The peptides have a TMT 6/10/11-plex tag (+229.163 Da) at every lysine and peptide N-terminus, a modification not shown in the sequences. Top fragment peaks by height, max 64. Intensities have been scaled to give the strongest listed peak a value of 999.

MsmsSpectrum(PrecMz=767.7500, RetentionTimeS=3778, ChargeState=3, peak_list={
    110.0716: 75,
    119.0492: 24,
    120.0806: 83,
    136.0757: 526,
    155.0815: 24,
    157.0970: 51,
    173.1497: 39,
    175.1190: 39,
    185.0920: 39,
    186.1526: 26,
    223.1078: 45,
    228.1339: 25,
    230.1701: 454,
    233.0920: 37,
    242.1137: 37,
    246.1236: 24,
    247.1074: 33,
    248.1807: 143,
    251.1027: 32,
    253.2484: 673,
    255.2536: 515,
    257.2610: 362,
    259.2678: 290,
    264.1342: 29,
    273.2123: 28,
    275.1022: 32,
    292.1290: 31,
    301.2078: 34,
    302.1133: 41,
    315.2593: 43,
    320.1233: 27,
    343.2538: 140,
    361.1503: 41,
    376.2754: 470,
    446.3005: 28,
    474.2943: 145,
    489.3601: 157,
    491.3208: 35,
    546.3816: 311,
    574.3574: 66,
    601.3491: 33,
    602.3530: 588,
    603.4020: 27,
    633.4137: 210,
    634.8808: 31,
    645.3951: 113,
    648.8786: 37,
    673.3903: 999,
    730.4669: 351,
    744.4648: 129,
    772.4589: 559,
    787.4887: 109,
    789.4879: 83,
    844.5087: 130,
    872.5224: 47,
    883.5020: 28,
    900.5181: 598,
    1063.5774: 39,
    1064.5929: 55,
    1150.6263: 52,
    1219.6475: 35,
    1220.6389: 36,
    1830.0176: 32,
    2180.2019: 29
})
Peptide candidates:
1) LMQAVQYSSYGGGPSGLK (prob. 0.99)
Mods: only the fixed ones | Molecular formula: C97[13C]8H167N23[15N]2O30S | Calculated monoisotopic mass: 2300.2240 Da | Mass error: +1.8 ppm | Share of listed intensity explained: 69% | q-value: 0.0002 | From protein: Enoyl reductase (ER) domain-containing protein (KIW84_074707, A0A9D5A093) | Location: 5-22 | Observed mass: 2300.228 Da | Residues whose order the peaks leave open: Y10-G11
Fragment ions: y1 +K 376.2754, y2 +L 489.3601, y3 +G 546.3816, y4 +S 633.4137, y5 +P 730.4669, y6 +G 787.4887, y7 +G 844.5087, y9 +YG 1064.5929, b1 +L 343.2538, b2 +M 474.2943, b3 +Q 602.3530, b4 +A 673.3903, b5 +V 772.4589, b6 +Q 900.5181, b7 +Y 1063.5774, a1 315.2593, a2 446.3005, a3 574.3574, a4 645.3951, a5 744.4648, a6 872.5224, internal GP 155.0815, internal PS-CO 157.0970, internal PS 185.0920, internal YS-CO 223.1078, internal VQ 228.1339, internal YS-H2O 233.0920, internal GPS 242.1137, internal YS 251.1027, internal QY-CO 264.1342, internal QY 292.1290, Y immonium 136.0757, cleaved tag 230.1701

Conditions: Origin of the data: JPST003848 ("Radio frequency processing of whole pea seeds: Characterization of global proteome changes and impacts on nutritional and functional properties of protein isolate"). The biological material was derived from Lathyrus oleraceus subsp. oleraceus. Protein cleavage by trypsin. The measurements were made on Q Exactive.